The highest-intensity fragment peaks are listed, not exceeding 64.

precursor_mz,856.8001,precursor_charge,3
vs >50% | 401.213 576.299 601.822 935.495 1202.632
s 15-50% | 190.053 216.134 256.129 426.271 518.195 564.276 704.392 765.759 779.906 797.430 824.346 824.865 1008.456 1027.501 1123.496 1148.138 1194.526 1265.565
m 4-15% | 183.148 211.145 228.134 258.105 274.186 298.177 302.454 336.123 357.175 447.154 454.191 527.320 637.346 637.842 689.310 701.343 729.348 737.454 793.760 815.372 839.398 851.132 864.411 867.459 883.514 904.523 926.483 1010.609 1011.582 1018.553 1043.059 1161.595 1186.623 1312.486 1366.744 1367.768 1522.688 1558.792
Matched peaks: 183.148 is internal PI-28; 211.145 is internal PI; 216.134 is y(2)-18; 256.129 is b(3)-18; 298.177 is internal PIS; 357.175 is internal PTSA; 426.271 is internal PISK; 576.299 is y(6); 601.822 is y(12)(2+); 637.346 is y(13)(2+); 637.842 is y(13)(2+) 13C; 704.392 is y(7); 765.759 is y(23)(3+); 779.906 is y(16)(2+); 851.132 is precursor-17(3+); 867.459 is b(18)-18(2+); 904.523 is y(9); 926.483 is y(19)-18(2+); 935.495 is y(19)(2+); 1018.553 is y(10); 1043.059 is y(21)(2+); 1148.138 is y(23)(2+); 1202.632 is y(12); 1366.744 is b(14); 1558.792 is y(16)
Rank 1: ATTPISKPLTPTSAPSNSLKPSASSK
Conf.: 90%
Other possibilities: nothing close
Modified residues: none
Molecular formula: C111H190N30O39
Intensity explained: 49%
Neutral mass: 2567.378 Da

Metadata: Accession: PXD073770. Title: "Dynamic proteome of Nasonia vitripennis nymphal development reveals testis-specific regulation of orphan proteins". The biological material was derived from Nasonia vitripennis. The proteins underwent trypsin digestion. Data were collected on Q Exactive HF.